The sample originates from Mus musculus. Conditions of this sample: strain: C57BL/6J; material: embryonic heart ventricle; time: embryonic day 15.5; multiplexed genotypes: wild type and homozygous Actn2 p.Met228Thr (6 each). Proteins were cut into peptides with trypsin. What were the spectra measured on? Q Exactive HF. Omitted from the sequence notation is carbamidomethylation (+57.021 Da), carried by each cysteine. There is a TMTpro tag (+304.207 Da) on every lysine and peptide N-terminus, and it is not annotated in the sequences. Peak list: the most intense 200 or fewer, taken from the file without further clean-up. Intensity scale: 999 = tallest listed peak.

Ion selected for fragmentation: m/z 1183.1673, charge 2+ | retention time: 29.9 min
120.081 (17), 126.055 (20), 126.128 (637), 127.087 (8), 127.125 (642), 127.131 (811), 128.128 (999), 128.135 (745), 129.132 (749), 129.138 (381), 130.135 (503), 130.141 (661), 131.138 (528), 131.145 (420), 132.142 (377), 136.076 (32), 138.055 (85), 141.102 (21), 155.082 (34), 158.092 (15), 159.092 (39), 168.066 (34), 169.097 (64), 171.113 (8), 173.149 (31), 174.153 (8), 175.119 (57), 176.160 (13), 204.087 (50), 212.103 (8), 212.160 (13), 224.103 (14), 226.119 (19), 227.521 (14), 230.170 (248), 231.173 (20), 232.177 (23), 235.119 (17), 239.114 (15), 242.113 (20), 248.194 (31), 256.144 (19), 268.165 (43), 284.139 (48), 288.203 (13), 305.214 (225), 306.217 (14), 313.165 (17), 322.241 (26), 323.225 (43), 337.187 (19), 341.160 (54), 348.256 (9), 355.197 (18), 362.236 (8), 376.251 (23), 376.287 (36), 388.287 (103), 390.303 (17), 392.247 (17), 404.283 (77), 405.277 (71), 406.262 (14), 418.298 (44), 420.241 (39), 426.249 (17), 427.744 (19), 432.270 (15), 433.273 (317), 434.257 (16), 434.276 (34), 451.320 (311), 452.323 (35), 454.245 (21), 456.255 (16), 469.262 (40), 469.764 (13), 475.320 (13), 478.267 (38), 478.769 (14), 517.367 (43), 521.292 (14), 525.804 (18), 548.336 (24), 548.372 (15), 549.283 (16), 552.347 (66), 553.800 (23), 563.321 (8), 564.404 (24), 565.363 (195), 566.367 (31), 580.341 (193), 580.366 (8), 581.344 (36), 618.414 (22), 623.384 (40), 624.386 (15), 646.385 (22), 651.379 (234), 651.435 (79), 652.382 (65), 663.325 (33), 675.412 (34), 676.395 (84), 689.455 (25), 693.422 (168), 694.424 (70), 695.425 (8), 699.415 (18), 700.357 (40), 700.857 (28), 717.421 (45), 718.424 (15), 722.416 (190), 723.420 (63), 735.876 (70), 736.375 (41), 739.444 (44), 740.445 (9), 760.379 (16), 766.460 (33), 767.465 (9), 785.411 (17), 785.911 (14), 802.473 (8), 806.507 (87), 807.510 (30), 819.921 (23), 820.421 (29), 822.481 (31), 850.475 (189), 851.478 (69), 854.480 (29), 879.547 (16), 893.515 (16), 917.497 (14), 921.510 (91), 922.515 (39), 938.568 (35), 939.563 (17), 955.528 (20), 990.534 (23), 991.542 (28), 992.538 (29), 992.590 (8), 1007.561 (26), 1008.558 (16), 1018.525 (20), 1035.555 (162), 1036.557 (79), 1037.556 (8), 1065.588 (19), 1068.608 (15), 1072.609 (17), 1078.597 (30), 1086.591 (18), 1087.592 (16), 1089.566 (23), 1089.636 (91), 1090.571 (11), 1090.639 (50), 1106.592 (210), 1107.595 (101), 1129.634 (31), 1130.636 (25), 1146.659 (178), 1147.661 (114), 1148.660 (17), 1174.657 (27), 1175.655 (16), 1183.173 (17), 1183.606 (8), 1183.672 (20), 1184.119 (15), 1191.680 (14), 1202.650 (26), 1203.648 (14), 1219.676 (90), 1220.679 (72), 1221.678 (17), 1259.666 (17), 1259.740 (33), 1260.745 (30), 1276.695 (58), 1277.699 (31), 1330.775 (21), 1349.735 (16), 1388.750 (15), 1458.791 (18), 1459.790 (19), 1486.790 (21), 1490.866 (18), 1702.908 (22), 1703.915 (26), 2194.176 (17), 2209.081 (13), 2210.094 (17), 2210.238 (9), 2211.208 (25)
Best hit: QFAAQANAIGPWIQNK
Confidence: 0.99
Monoisotopic mass: 2364.3199 Da; Explained intensity: 81%; Source protein: Alpha-actinin-2 (Actn2, Q9JI91)
Fragment annotation: 120.081 imm(F), 126.128 reporter ion, 127.087 internal GP-CO, 127.125 reporter ion, 127.131 reporter ion, 128.128 reporter ion, 128.135 reporter ion, 129.132 reporter ion, 129.138 reporter ion, 130.135 reporter ion, 130.141 reporter ion, 131.138 reporter ion, 131.145 reporter ion, 132.142 reporter ion, 155.082 internal GP, 159.092 imm(W), 171.113 internal IG, 256.144 internal PW-CO, 268.165 internal IGP, 284.139 internal PW, 305.214 whole tag, 306.217 whole tag isotope, 341.160 internal GPW, 405.277 a1, 433.273 b1, 434.276 b1 isotope, 451.320 y1, 452.323 y1 isotope, 454.245 internal IGPW, 548.336 y2-NH3, 552.347 a2, 565.363 y2, 566.367 y2 isotope, 580.341 b2, 581.344 b2 isotope, 623.384 a3, 624.386 a3 isotope, 651.379 b3, 652.382 b3 isotope, 675.412 y3-H2O, 676.395 y3-NH3, 693.422 y3, 694.424 a4, 695.425 a4 isotope, 722.416 b4, 723.420 b4 isotope, 806.507 y4, 807.510 y4 isotope, 822.481 a5, 850.475 b5, 851.478 b5 isotope, 893.515 a6, 921.510 b6, 922.515 b6 isotope, 992.590 y5, 1007.561 a7, 1008.558 a7 isotope, 1018.525 b7-NH3, 1035.555 b7, 1036.557 b7 isotope, 1037.556 b7 2nd isotope, 1072.609 y6-NH3, 1078.597 a8, 1089.566 b8-NH3, 1089.636 y6, 1090.571 b8-NH3 isotope, 1090.639 y6 isotope, 1106.592 b8, 1107.595 b8 isotope, 1129.634 y7-NH3, 1130.636 y7-NH3 isotope, 1146.659 y7, 1147.661 y7 isotope, 1148.660 y7 2nd isotope, 1174.657 parent-NH3++, 1183.173 parent++, 1183.672 parent++ isotope, 1191.680 a9, 1202.650 b9-NH3, 1203.648 b9-NH3 isotope, 1219.676 b9, 1220.679 b9 isotope, 1221.678 b9 2nd isotope, 1259.666 b10-NH3, 1259.740 y8, 1260.745 y8 isotope, 1276.695 b10, 1277.699 b10 isotope, 1330.775 y9